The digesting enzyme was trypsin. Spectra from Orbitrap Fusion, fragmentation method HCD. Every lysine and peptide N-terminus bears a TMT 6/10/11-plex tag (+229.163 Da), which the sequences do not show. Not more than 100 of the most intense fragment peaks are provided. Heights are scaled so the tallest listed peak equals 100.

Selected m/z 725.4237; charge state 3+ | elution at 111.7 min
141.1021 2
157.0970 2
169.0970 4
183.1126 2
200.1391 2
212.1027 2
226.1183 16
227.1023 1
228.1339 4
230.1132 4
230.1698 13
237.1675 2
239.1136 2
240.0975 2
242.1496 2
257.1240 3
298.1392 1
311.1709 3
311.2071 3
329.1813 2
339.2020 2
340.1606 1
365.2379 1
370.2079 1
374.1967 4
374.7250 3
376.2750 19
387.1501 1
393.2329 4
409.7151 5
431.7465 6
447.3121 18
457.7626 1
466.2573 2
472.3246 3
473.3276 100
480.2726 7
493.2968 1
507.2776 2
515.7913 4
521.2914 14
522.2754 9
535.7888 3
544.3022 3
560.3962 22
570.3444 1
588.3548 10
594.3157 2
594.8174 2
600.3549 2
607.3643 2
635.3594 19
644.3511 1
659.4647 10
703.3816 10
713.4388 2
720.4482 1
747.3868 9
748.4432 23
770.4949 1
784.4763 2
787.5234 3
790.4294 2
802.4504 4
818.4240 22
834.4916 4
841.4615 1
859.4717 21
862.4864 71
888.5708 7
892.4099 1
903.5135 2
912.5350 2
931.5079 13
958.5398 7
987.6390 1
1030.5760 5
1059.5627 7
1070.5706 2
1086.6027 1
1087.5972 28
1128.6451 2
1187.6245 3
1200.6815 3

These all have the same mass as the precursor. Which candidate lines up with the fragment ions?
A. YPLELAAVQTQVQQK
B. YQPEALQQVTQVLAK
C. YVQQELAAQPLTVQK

YQPEALQQVTQVLAK (B).

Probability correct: 0.99
Fragment matches: tag ion 230.1698 | int PEA 298.1392 | int QVT-H2O 311.1709 | int QVT 329.1813 | a1 365.2379 | int LQQ 370.2079 | y1 376.2750 | b1 393.2329 | y2 447.3121 | a2 493.2968 | b2 521.2914 | y3 560.3962 | y4 659.4647 | b4 747.3868 | y5-NH3 770.4949 | y5 787.5234 | a5 790.4294 | b5 818.4240 | y6 888.5708 | a6 903.5135 | b6 931.5079 | y7 987.6390 | b7 1059.5627 | b8 1187.6245